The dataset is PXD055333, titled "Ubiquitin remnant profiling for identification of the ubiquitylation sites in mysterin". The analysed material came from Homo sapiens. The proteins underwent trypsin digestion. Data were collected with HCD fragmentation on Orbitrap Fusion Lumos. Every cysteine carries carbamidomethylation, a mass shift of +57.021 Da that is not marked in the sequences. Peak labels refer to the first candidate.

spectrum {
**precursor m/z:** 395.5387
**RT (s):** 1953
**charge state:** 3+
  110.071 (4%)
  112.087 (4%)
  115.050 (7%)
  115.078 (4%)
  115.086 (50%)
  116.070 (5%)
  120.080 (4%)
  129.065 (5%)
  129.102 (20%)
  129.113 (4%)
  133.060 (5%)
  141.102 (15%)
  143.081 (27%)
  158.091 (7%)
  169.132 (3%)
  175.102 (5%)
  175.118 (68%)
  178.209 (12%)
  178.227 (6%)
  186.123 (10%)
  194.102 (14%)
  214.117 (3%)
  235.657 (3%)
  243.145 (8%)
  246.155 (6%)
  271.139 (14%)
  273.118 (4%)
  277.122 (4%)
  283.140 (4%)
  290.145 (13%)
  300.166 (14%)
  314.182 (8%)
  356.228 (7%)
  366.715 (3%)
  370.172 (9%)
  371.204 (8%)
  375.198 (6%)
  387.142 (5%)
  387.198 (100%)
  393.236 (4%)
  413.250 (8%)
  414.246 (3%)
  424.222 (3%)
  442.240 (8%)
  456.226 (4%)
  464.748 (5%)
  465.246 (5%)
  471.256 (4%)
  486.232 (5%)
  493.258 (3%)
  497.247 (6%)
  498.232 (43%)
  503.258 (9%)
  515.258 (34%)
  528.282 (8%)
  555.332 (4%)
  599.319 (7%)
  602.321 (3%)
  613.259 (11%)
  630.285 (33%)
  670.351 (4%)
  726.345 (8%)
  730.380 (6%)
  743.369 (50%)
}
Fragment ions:
* 175.118 = y1 +R
* 290.145 = y2 +D
* 387.198 = y3 +P
* 194.102 = y3²⁺
* 515.258 = y4 +Q
* 630.285 = y5 +D
* 743.369 = y6 +L
* 493.258 = y7²⁺ +K(gg)
* 143.081 = b2 +AA
* 442.240 = b4 +GK(gg)
* 670.351 = b6 +LD
* 158.091 = y1-NH3
* 273.118 = y2-NH3
* 370.172 = y3-NH3
* 497.247 = y4-H2O
* 498.232 = y4-NH3
* 613.259 = y5-NH3
* 726.345 = y6-NH3
* 115.086 = a2
* 414.246 = a4
* 129.065 = int(AG)
* 300.166 = int(GK(gg))
* 356.228 = int(K(gg)L)
* 371.204 = int(AGK(gg))
* 413.250 = int(GK(gg)L)
* 471.256 = int(K(gg)LD)
* 599.319 = int(K(gg)LDQ)
* 112.087 = immonium R-NH3
* 129.113 = immonium R
Proposed peptide: AAGK(gg)LDQPDR (near certain, 99%)
PTMs: a diglycine remnant of ubiquitin on K4
Calculated monoisotopic mass: 1183.5945 Da
Precursor error: -0.2 ppm
Cleavages seen: 8 of 9
From protein: General transcription factor 3C polypeptide 1 (GTF3C1, Q12789)